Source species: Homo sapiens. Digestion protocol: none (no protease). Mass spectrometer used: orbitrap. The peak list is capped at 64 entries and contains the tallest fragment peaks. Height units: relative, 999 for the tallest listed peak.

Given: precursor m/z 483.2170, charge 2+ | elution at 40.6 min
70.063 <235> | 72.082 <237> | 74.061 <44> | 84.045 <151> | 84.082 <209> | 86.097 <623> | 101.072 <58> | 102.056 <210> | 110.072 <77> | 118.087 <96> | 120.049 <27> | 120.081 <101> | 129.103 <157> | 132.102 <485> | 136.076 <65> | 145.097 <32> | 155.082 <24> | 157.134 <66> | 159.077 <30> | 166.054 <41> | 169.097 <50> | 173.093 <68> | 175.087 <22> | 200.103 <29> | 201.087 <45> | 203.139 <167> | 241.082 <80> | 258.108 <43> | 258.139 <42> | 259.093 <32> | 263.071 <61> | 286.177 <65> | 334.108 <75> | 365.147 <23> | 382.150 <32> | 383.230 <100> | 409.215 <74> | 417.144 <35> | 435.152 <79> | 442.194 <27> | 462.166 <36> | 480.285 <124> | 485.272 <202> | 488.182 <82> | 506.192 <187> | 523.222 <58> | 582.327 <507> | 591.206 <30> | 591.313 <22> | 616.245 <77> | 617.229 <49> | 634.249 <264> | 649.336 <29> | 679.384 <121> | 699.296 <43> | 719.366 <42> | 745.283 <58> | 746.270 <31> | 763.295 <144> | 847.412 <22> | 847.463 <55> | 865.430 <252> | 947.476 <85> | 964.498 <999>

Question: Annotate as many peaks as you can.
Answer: 132.102 y1, 203.139 y2, 173.093 b2, 435.152 b4, 506.192 b5, 634.249 b6, 763.295 b7, 155.082 b2-H2O, 417.144 b4-H2O, 442.194 b5-CH4SO, 488.182 b5-H2O, 616.245 b6-H2O, 617.229 b6-NH3, 699.296 b7-CH4SO, 745.283 b7-H2O, 746.270 b7-NH3, 74.061 a1, 145.097 a2, 334.108 internal-AM[Oxidation]D, 462.166 internal-M[Oxidation]DAQ, 84.045 immonium E-H2O, 86.097 immonium L/I, 101.072 immonium Q, 102.056 immonium E

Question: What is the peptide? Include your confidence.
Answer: TAM[Oxidation]DAQEAL
How sure: high